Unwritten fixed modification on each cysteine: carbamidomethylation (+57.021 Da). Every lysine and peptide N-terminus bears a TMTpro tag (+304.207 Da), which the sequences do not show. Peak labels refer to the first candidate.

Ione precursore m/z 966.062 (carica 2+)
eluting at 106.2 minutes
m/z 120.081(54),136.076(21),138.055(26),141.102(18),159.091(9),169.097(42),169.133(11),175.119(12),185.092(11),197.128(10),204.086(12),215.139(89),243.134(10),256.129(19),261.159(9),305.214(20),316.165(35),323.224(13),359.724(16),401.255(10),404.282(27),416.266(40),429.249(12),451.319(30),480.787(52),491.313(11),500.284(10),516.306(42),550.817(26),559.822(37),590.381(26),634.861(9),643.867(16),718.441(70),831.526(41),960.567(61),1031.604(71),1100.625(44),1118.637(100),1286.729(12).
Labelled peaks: y2 +PV = 215.139; b1 +V = 404.282; b2 +S = 491.313; b3 +V = 590.381; b4 +Q = 718.441; b5 +L = 831.526; b6 +E = 960.567; b7 +A = 1031.604; b8 +S = 1118.637; b10 +PA = 1286.729; y2-18 = 197.128; b8-18 = 1100.625; int PA-28 = 141.102; int PA = 169.097; int SP = 185.092; int LE = 243.134; int ASP = 256.129; int FL = 261.159; int PAF = 316.165; int PAFL = 429.249; int PAFLA = 500.284; F immonium = 120.081; tag ion = 305.214
Potential peptides:
#1 VSVQLEASPAFLAVPV (99%)
Modified residues: only the fixed ones; Molecular formula: C84[13C]7H148N18[15N]2O25; Bond coverage: 10 of 15; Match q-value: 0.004; Species: Homo sapiens; Precursor neutral mass: 1930.109 Da; Termini: one end was not made by the enzyme

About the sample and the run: In terms of species, the sample is from Homo sapiens. enzyme=trypsin. Precursors were fragmented using HCD; instrument: Orbitrap Exploris 480.